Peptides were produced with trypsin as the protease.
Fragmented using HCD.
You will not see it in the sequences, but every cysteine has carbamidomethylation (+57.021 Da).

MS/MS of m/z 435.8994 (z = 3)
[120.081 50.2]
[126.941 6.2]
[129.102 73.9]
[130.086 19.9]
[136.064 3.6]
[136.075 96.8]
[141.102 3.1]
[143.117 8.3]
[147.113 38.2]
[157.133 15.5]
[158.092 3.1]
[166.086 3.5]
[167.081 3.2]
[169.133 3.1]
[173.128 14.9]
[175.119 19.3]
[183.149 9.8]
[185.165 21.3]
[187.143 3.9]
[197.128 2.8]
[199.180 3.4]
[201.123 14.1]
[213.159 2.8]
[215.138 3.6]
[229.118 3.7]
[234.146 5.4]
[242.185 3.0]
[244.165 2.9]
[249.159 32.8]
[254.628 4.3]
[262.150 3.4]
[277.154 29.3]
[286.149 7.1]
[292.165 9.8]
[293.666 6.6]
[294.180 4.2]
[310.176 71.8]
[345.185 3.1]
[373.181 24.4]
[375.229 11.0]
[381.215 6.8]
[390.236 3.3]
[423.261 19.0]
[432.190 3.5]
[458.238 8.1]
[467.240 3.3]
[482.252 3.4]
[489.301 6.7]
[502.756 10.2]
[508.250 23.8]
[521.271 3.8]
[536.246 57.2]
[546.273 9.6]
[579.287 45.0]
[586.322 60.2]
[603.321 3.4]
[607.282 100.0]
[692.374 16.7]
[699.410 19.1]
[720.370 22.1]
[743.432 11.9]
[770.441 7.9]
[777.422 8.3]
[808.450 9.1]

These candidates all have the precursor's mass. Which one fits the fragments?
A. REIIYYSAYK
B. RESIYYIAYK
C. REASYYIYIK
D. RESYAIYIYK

D
Matched b and y ion counts: 4 for A, 5 for B, 5 for C and 12 for D.

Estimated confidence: secure, 99%
Ions assigned:
* 129.102 = y1-H2O
* 130.086 = y1-NH3
* 136.075 = immonium Y
* 147.113 = y1
* 249.159 = IY-CO internal
* 277.154 = IY internal
* 286.149 = b2
* 292.165 = y2-H2O
* 293.666 = y4^2
* 310.176 = y2
* 345.185 = a3
* 373.181 = b3
* 390.236 = IYI internal
* 423.261 = y3
* 508.250 = a4
* 536.246 = b4
* 579.287 = a5
* 586.322 = y4
* 607.282 = b5
* 692.374 = a6
* 699.410 = y5
* 720.370 = b6
* 770.441 = y6